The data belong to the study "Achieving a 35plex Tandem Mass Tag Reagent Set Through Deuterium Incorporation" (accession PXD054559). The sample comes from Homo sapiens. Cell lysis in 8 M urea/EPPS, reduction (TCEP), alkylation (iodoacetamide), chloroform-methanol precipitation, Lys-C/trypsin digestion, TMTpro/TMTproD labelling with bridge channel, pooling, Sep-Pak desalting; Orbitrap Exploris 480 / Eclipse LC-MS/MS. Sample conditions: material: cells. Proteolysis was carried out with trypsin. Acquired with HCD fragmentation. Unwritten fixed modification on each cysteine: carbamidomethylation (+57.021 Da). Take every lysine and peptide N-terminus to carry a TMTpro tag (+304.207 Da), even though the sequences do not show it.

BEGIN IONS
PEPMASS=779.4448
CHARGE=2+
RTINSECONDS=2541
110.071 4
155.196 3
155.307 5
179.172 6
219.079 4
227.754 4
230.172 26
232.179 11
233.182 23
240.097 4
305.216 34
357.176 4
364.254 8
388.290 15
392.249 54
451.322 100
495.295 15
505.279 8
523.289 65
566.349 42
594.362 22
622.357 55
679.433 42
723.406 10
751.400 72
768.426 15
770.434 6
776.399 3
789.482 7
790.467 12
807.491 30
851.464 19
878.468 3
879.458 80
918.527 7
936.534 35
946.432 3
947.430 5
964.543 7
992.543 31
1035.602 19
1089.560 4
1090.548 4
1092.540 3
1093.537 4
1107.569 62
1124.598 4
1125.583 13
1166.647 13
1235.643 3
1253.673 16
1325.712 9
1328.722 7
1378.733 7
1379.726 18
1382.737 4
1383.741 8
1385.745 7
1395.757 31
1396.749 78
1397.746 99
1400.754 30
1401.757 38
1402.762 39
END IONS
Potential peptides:
1. SMVEQLDK (prob. 99%)
Chemical formula: C55[13C]14H118N12[15N]4O21S | Precursor mass error: +1.4 ppm | Backbone bonds with an ion: 7 of 7 | Residues the ladder does not order: none
What each peak is: y1 = 451.322 | y2 = 566.349 | y3 = 679.433 | y4 = 807.491 | y5 = 936.534 | y6 = 1035.602 | y7 = 1166.647 | b1 = 392.249 | b2 = 523.289 | b3 = 622.357 | b4 = 751.400 | b5 = 879.458 | b6 = 992.543 | b7 = 1107.569 | y4-H2O = 789.482 | y4-NH3 = 790.467 | y5-H2O = 918.527 | b2-H2O = 505.279 | b7-H2O = 1089.560 | b7-NH3 = 1090.548 | a1 = 364.254 | a2 = 495.295 | a3 = 594.362 | a4 = 723.406 | a5 = 851.464 | a6 = 964.543 | prec-H2O^2 = 770.434 | internal-VEQ = 357.176 | whole tag = 305.216